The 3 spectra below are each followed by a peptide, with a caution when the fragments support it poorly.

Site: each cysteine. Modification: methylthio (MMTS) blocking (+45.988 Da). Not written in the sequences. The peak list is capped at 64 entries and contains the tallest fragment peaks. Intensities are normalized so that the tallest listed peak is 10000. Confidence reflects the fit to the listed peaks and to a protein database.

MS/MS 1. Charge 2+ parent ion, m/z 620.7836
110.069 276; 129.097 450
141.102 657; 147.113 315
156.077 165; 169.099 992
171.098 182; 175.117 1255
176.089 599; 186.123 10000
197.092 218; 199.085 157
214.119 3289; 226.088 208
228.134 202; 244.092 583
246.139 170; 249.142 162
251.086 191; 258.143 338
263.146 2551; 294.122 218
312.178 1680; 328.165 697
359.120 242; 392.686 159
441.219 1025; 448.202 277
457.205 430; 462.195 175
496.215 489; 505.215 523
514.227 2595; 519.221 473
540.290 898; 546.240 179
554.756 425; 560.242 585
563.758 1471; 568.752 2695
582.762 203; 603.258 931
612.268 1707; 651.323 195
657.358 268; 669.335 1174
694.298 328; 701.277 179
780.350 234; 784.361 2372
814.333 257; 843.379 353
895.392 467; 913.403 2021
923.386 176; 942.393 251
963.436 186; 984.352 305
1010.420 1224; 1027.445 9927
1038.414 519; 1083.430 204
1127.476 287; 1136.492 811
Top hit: NVNEDEVQ(+0.98)HR
Confidence: 99%
Ion assignments: imm(H) at 110.069; y(1) at 175.117; a(2) at 186.123; b(2)-17 at 197.092; b(2) at 214.119; int NE at 244.092; y(2) at 312.178; b(3) at 328.165; int NED at 359.120; y(6)(2+) at 392.686; y(3) at 441.219; y(7)-18(2+) at 448.202; b(4) at 457.205; y(8)-18(2+) at 505.215; y(8)(2+) at 514.227; y(4) at 540.290; y(9)-18(2+) at 554.756; y(9)(2+) at 563.758; p-17(2+) at 612.268; y(5)-18 at 651.323; y(5) at 669.335; b(6) at 701.277; y(6) at 784.361; y(7)-18 at 895.392; y(7) at 913.403; y(8)-17 at 1010.420; y(8) at 1027.445

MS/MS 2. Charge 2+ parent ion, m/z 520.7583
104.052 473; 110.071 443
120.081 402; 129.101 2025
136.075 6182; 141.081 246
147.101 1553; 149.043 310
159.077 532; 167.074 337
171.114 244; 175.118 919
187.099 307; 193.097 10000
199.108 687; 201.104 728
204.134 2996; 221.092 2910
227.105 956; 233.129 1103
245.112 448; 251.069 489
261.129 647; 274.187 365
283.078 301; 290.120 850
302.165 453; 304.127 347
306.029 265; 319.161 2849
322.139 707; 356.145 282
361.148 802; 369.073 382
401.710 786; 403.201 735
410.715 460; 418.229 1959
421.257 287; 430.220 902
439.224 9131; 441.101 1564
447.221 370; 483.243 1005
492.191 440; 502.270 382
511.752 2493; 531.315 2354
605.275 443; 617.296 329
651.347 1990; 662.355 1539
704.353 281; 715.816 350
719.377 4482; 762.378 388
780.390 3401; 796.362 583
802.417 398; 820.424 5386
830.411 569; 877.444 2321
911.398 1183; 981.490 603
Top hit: GYTGMLVN(+0.98)GK
Confidence: 99%
Ion assignments: imm(M) at 104.052; y(1)-18 at 129.101; imm(Y) at 136.075; int TG at 159.077; a(2) at 193.097; y(2) at 204.134; b(2) at 221.092; b(3)-18 at 304.127; y(3) at 319.161; b(3) at 322.139; b(4)-18 at 361.148; y(8)-18(2+) at 401.710; int TGML at 403.201; y(8)(2+) at 410.715; y(4) at 418.229; y(9)-18(2+) at 483.243; b(5)-18 at 492.191; p-18(2+) at 511.752; y(5) at 531.315; b(6)-18 at 605.275; y(6) at 662.355; y(7) at 719.377; y(8)-18 at 802.417; y(8) at 820.424

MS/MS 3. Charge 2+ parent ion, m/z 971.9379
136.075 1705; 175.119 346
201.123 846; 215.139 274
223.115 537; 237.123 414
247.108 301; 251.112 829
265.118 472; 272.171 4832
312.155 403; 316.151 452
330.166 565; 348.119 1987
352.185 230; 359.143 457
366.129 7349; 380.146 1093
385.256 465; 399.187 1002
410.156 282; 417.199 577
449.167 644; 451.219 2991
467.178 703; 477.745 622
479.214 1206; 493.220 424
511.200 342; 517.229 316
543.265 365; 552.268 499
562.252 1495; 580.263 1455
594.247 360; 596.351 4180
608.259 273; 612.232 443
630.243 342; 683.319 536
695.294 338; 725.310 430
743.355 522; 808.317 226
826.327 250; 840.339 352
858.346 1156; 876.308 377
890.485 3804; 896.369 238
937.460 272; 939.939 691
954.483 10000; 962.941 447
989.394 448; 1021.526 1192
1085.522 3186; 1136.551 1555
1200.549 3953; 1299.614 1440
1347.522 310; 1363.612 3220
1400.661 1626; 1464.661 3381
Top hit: YSDITYDMPNM(+15.99)PNIPR
Confidence: 80%
Could also be: YSDITYDMP(+15.99)NMPNIPR [15%]
The peaks do not settle the modification site.
Ion assignments, assuming the first: imm(Y) at 136.075; y(1) at 175.119; int IT at 215.139; int TY-28 at 237.123; int TY-18 at 247.108; int TY at 265.118; y(2) at 272.171; int DIT-18 at 312.155; int SDI at 316.151; int DIT at 330.166; b(3)-18 at 348.119; b(3) at 366.129; int TYD at 380.146; y(3) at 385.256; int SDIT at 417.199; a(4) at 451.219; y(8)(2+) at 477.745; b(4) at 479.214; y(9)(2+) at 543.265; a(5) at 552.268; b(5)-18 at 562.252; b(5) at 580.263; y(5) at 596.351; int PNM(+15.99)PNI at 683.319; b(6)-18 at 725.310; b(7)-18 at 840.339; b(7) at 858.346; y(8)-64 at 890.485; y(8)-17 at 937.460; p-64(2+) at 939.939; y(8) at 954.483; b(8) at 989.394; y(9)-64 at 1021.526; y(9) at 1085.522; y(10)-64 at 1136.551; y(10) at 1200.549; y(11)-64 at 1299.614; b(11) at 1347.522; y(11) at 1363.612; y(12)-64 at 1400.661; y(12) at 1464.661

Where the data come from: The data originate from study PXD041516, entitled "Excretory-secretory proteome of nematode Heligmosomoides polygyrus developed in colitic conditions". Sample species: Heligmosomoides polygyrus bakeri. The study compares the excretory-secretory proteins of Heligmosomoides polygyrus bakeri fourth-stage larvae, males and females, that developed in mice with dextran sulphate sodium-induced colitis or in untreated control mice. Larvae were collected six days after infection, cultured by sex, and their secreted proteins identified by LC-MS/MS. The digest was prepared with trypsin. Spectra were acquired on LTQ Orbitrap Elite.